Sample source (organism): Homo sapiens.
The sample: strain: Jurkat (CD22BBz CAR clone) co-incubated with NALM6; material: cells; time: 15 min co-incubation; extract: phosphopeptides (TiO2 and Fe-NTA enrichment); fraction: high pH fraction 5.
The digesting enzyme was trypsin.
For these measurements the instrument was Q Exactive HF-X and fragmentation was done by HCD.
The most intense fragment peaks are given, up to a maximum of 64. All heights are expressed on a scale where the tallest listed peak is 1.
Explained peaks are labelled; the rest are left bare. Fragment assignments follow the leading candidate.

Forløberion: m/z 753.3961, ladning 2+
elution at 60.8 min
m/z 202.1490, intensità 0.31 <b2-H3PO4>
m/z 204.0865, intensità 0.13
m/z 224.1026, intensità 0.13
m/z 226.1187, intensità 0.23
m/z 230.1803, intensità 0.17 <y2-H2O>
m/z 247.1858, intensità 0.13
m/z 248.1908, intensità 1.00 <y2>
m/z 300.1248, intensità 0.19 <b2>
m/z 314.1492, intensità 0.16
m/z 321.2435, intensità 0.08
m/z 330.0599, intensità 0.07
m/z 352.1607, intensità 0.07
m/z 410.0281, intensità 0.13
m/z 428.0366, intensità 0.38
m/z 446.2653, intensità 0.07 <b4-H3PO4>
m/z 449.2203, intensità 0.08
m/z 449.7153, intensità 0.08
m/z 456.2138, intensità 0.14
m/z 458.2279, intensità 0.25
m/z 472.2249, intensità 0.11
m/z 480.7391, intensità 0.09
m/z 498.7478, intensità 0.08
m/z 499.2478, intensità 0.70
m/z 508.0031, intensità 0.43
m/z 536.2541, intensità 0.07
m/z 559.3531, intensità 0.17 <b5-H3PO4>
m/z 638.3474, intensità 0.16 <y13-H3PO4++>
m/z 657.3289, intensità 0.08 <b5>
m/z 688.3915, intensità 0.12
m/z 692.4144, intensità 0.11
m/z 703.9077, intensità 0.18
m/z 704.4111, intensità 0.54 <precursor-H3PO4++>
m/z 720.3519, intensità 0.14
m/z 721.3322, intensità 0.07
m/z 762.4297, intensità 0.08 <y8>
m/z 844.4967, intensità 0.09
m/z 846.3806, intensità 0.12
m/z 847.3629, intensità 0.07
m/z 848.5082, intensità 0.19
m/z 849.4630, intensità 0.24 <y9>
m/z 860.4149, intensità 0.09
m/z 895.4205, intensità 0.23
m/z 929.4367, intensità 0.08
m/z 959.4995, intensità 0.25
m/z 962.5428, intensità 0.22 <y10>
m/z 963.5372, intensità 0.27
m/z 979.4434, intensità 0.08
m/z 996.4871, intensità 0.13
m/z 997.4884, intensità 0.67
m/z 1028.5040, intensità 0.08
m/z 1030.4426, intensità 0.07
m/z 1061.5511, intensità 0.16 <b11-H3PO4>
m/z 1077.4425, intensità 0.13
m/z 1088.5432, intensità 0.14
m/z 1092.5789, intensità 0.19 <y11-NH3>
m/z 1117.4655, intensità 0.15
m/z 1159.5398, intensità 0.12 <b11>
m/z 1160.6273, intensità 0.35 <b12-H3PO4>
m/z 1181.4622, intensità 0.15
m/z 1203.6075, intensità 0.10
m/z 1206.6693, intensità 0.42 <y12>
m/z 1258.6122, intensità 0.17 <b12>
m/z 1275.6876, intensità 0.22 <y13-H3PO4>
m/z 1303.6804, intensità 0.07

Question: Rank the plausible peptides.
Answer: {"K[Label:2H(4)]S[Phospho]PFLSSAEGAVPK[Label:2H(4)]": 0.99}

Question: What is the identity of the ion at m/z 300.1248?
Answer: m/z 300.1248 is due to b2, that is, the first 2 residues (KS), charge 1+.

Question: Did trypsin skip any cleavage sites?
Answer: There are none.